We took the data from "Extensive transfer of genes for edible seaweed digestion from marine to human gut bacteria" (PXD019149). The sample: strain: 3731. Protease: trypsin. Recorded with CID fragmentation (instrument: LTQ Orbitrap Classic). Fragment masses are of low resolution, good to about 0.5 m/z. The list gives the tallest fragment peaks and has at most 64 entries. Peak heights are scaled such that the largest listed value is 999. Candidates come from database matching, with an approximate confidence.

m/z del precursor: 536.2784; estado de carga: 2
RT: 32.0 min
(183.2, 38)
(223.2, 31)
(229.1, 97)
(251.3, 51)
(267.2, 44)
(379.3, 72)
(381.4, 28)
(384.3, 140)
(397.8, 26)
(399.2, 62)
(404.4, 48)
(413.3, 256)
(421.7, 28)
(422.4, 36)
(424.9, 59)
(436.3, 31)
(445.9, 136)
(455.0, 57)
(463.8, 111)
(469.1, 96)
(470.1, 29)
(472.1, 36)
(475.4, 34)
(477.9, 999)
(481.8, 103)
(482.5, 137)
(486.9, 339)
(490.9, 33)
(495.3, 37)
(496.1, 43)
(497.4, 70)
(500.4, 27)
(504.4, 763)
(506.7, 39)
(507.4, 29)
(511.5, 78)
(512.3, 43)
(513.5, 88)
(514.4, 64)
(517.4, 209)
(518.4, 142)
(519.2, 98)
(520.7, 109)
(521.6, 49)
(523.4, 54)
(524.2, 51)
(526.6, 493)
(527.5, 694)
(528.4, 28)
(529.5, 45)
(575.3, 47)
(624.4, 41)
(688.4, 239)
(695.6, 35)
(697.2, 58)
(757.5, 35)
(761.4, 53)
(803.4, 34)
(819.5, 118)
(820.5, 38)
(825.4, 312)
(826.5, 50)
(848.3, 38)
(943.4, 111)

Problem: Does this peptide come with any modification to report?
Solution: Yes. What should be reported: oxidation on M3.

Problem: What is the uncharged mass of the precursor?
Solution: The neutral mass is 1070.542 Da, from (m/z − 1.00728) × 2.

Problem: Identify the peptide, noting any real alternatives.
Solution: KGM[Oxidation]ELIHEV - 0.98

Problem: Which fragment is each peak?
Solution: 229.1 y2-H2O, 384.3 y3, 413.3 b7²⁺, 477.9 b8²⁺, 497.4 y4, 527.5 precursor-H2O²⁺, 575.3 b5, 688.4 b6, 825.4 b7, 826.5 b7 isotope, 943.4 y8

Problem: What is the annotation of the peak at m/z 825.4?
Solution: m/z 825.4, ion b7, the first 7 residues (KGMELIH), charge 1+.

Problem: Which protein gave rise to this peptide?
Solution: 2-oxoacid:acceptor oxidoreductase family protein (GAO51_17985, A0A1H7TJK4), residues 172 to 180; it is shared, with other genes numbering 1.

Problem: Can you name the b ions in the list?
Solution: b5, b6, b7 and b8.

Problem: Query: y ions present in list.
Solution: y3, y4 and y8.